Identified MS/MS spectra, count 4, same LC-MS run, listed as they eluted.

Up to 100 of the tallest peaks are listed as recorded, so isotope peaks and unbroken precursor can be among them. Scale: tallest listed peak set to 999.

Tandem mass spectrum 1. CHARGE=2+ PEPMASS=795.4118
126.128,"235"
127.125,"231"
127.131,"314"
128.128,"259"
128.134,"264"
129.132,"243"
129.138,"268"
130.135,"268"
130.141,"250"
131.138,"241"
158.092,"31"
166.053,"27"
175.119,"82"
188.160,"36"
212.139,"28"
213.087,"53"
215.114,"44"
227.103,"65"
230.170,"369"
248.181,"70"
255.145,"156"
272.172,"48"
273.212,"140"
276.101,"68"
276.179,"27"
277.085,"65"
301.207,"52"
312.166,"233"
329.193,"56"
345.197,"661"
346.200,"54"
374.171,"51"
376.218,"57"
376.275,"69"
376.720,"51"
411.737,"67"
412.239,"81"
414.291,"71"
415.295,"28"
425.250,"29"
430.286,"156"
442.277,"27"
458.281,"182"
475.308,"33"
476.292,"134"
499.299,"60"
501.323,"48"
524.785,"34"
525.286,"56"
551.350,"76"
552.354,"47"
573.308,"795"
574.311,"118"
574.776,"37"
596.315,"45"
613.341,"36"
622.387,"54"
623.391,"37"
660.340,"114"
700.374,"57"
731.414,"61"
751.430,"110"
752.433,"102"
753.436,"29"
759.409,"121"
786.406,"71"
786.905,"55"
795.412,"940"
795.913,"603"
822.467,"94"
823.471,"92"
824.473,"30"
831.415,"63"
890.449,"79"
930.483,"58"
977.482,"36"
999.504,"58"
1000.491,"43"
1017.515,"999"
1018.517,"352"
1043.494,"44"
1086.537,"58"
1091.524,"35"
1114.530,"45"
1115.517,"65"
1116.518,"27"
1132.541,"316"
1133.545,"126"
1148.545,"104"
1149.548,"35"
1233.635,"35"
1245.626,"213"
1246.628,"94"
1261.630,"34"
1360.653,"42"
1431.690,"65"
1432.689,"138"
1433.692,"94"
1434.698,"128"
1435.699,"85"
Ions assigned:
175.119,y1+ +R
272.172,y2+ +P
329.193,y3+ +G
442.277,y4+ +L
499.299,y5+ +G
613.341,y6+ +N
700.374,y7+ +S
831.415,y8+ +M
930.483,y9+ +V
1017.515,y10+ +S
1132.541,y11+ +D
1245.626,y12+ +I
345.197,b1+ +(+229.16)-D
458.281,b2+ +I
573.308,b3+ +D
660.340,b4+ +S
759.409,b5+ +V
890.449,b6+ +M
977.482,b7+ +S
1091.524,b8+ +N
1148.545,b9+ +G
1261.630,b10+ +L
158.092,y1-NH3+
255.145,y2-NH3+
312.166,y3-NH3+
425.250,y4-NH3+
596.315,y6-NH3+
999.504,y10-H2O+
1000.491,y10-NH3+
1114.530,y11-H2O+
1115.517,y11-NH3+
430.286,a2+
731.414,a5+
1233.635,a10+
786.406,precursor-H2O++
795.412,precursor++
230.170,cleaved tag
126.128,reporter ion
127.125,reporter ion
127.131,reporter ion
128.128,reporter ion
128.134,reporter ion
129.132,reporter ion
129.138,reporter ion
130.135,reporter ion
130.141,reporter ion
131.138,reporter ion
346.200,b1+ 13C
574.311,b3+ 13C
786.905,precursor-H2O++ 13C
795.913,precursor++ 13C
1018.517,y10+ 13C
1116.518,y11-NH3+ 13C
1133.545,y11+ 13C
1149.548,b9+ 13C
1246.628,y12+ 13C
Sequences that fit:
1. (+229.16)-DIDSVMSNGLGPR, 0.99

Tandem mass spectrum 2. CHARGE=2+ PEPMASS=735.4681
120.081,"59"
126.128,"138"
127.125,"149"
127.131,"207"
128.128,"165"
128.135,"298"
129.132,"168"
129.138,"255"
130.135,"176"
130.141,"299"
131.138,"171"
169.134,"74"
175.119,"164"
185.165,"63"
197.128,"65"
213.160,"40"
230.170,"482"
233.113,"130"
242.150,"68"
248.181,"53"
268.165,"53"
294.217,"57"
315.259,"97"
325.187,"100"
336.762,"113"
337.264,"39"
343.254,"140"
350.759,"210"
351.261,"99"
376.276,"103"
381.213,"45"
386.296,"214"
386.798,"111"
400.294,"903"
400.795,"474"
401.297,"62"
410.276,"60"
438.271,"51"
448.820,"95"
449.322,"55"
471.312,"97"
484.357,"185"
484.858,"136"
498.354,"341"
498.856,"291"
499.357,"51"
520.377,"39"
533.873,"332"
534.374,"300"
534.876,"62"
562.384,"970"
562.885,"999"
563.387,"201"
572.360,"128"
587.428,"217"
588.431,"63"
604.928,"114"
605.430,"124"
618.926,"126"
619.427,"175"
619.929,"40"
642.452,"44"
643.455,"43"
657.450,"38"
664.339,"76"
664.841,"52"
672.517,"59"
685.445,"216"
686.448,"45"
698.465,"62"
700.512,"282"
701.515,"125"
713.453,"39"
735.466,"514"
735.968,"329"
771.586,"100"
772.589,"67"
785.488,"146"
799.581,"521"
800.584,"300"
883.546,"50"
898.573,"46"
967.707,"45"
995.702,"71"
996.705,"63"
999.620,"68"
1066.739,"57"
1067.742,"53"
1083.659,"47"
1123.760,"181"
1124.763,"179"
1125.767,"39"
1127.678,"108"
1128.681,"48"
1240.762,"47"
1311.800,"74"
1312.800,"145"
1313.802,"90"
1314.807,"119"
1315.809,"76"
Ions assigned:
175.119,y1+ +R
785.488,y7+
898.573,y8+ +L
999.620,y9+ +T
1127.678,y10+ +Q
343.254,b1+ +(+229.16)-L
471.312,b2+ +Q
572.360,b3+ +T
685.445,b4+ +L
883.546,b6+ +PT
1083.659,b8+ +VT
315.259,a1+
657.450,a4+
735.466,precursor++
230.170,cleaved tag
126.128,reporter ion
127.125,reporter ion
127.131,reporter ion
128.128,reporter ion
128.135,reporter ion
129.132,reporter ion
129.138,reporter ion
130.135,reporter ion
130.141,reporter ion
131.138,reporter ion
686.448,b4+ 13C
735.968,precursor++ 13C
1128.681,y10+ 13C
Sequences that fit:
1. (+229.16)-LQTLPTVTLVR, 0.90

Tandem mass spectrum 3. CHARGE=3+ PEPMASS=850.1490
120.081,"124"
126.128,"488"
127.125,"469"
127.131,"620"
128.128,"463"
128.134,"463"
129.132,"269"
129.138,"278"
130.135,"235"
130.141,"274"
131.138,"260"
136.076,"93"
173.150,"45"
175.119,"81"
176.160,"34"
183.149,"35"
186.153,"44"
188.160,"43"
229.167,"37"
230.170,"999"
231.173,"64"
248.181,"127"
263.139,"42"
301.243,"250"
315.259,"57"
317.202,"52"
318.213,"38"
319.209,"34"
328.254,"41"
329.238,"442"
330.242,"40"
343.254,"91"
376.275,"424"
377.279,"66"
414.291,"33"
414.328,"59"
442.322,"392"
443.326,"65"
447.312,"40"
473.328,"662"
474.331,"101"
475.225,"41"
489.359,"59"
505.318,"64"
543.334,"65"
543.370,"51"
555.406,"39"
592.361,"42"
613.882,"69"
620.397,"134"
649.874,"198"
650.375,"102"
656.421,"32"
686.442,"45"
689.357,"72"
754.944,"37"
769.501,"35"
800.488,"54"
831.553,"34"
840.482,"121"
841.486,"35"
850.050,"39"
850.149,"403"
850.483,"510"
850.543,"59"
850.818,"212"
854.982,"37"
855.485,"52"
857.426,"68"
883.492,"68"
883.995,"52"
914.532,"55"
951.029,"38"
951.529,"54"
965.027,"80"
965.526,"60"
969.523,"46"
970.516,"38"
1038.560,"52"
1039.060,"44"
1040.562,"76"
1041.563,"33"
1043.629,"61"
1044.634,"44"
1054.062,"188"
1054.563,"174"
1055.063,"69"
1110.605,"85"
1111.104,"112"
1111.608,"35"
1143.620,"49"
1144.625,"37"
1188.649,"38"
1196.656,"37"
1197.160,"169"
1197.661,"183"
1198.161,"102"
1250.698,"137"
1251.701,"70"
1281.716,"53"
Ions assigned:
376.275,y1+ +K(+229.16)
473.328,y2+ +P
620.397,y3+ +F
840.482,y5+ +GY
969.523,y6+ +E
1040.562,y7+ +A
1250.698,y9+ +PI
1054.062,y16++
1110.605,y17++ +L
329.238,b1+ +(+229.16)-V
442.322,b2+ +L
686.442,b4+ +PF
800.488,b5+ +N
914.532,b6+ +N
592.361,b8++ +LR
649.874,b9++ +D
754.944,b11++ +PI
854.982,b13++ +AE
883.492,b14++ +G
965.027,b15++ +Y
1038.560,b16++ +F
1281.716,b9-NH3+
301.243,a1+
414.328,a2+
850.149,precursor+++
120.081,imm F
136.076,imm Y
230.170,cleaved tag
126.128,reporter ion
127.125,reporter ion
127.131,reporter ion
128.128,reporter ion
128.134,reporter ion
129.132,reporter ion
129.138,reporter ion
130.135,reporter ion
130.141,reporter ion
131.138,reporter ion
231.173,cleaved tag 13C
330.242,b1+ 13C
377.279,y1+ 13C
443.326,b2+ 13C
474.331,y2+ 13C
650.375,b9++ 13C
841.486,y5+ 13C
850.483,precursor+++ 13C
850.818,precursor+++ 13C2
855.485,b13++ 13C
883.995,b14++ 13C
965.526,b15++ 13C
1039.060,b16++ 13C
1041.563,y7+ 13C
1054.563,y16++ 13C
1055.063,y16++ 13C2
1111.104,y17++ 13C
1111.608,y17++ 13C2
1251.701,y9+ 13C
Sequences that fit:
1. (+229.16)-VLPFNNLRDPIAEGYFPK(+229.16), 0.99

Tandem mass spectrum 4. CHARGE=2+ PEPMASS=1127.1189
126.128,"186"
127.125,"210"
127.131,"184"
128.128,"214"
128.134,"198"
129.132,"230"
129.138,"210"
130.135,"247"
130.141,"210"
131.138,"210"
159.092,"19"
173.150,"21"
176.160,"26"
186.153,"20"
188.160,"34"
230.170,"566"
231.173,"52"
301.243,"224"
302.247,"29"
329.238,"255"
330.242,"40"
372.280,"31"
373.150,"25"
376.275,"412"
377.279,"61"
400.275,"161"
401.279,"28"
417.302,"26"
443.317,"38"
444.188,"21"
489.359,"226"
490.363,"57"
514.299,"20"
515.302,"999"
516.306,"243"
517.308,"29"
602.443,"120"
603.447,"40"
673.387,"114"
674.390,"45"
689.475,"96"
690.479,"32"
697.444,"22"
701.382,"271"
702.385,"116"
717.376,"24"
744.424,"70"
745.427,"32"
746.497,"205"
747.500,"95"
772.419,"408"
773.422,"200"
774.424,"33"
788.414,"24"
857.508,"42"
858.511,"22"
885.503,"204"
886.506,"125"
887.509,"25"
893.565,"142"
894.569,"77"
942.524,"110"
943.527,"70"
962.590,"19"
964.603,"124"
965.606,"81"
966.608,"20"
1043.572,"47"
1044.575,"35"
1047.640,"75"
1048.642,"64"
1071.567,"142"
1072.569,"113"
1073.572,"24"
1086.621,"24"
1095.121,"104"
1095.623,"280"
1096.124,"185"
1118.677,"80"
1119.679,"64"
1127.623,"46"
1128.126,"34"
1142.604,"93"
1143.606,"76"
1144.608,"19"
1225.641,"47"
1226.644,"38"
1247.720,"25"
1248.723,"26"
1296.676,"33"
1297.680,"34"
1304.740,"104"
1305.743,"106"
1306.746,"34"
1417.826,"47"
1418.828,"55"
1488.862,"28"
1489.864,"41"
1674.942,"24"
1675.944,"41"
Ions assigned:
376.275,y1+ +K(+229.16)
489.359,y2+ +L
602.443,y3+ +L
689.475,y4+ +S
746.497,y5+ +G
893.565,y6+ +F
964.603,y7+ +A
329.238,b1+ +(+229.16)-V
400.275,b2+ +A
515.302,b3+ +D
701.382,b4+ +W
772.419,b5+ +A
885.503,b6+ +L
942.524,b7+ +G
1071.567,b8+ +E
1142.604,b9+ +A
1047.640,y8-CH4SO+
1118.677,y9-CH4SO+
1247.720,y10-CH4SO+
1304.740,y11-CH4SO+
1417.826,y12-CH4SO+
1488.862,y13-CH4SO+
1674.942,y14-CH4SO+
1225.641,b10-CH4SO+
1296.676,b11-CH4SO+
301.243,a1+
372.280,a2+
673.387,a4+
744.424,a5+
857.508,a6+
1043.572,a8+
1095.121,precursor-CH4SO++
373.150,internal-ADW
444.188,internal-ADWA
159.092,imm W
230.170,cleaved tag
126.128,reporter ion
127.125,reporter ion
127.131,reporter ion
128.128,reporter ion
128.134,reporter ion
129.132,reporter ion
129.138,reporter ion
130.135,reporter ion
130.141,reporter ion
131.138,reporter ion
231.173,cleaved tag 13C
302.247,a1+ 13C
330.242,b1+ 13C
377.279,y1+ 13C
401.279,b2+ 13C
490.363,y2+ 13C
516.306,b3+ 13C
517.308,b3+ 13C2
603.447,y3+ 13C
674.390,a4+ 13C
690.479,y4+ 13C
702.385,b4+ 13C
745.427,a5+ 13C
747.500,y5+ 13C
773.422,b5+ 13C
774.424,b5+ 13C2
858.511,a6+ 13C
886.506,b6+ 13C
887.509,b6+ 13C2
894.569,y6+ 13C
943.527,b7+ 13C
965.606,y7+ 13C
966.608,y7+ 13C2
1044.575,a8+ 13C
1048.642,y8-CH4SO+ 13C
1072.569,b8+ 13C
1073.572,b8+ 13C2
1119.679,y9-CH4SO+ 13C
1143.606,b9+ 13C
1144.608,b9+ 13C2
1226.644,b10-CH4SO+ 13C
1248.723,y10-CH4SO+ 13C
1297.680,b11-CH4SO+ 13C
1305.743,y11-CH4SO+ 13C
1306.746,y11-CH4SO+ 13C2
1418.828,y12-CH4SO+ 13C
1489.864,y13-CH4SO+ 13C
1675.944,y14-CH4SO+ 13C
Sequences that fit:
1. (+229.16)-VADWALGEAM(+15.99)AFGSLLK(+229.16), 0.99

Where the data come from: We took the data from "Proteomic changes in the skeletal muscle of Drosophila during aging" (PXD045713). The sample was obtained from Drosophila melanogaster. Recorded for this sample: run type: fraction series; strain: w1118; material: thorax (skeletal muscle), male; mixed conditions: age 1 week and 8 weeks; fraction: 11. Digestion protease: trypsin. MS2 spectra: HCD, acquired on Orbitrap Fusion.